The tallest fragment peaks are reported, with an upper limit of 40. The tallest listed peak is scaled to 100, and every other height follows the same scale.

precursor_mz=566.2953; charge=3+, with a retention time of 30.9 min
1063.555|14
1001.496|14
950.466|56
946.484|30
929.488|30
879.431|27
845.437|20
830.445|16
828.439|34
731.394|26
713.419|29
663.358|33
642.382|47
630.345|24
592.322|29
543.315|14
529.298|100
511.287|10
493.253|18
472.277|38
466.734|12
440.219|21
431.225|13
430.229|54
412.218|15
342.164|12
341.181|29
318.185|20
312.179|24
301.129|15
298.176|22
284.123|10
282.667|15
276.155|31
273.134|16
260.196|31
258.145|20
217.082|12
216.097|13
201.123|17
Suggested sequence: GLGHQVATDALVAM[Carbamidomethyl]EK (35%)
Identified fragments: y2 = 276.155 | b5 = 493.253 | b6 = 592.322 | b7 = 663.358 | b9 = 879.431 | b9++ = 440.219 | b10 = 950.466 | b11 = 1063.555 | y2-H2O = 258.145 | b10-H2O++ = 466.734

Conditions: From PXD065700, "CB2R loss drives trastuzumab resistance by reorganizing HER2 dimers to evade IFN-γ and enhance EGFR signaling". In terms of species, the sample is from Homo sapiens. Recorded for this sample: strain: HEK293T; material: cells; genotype: wild type. Protease for the digest: trypsin. How were the spectra acquired? On Q Exactive, using HCD.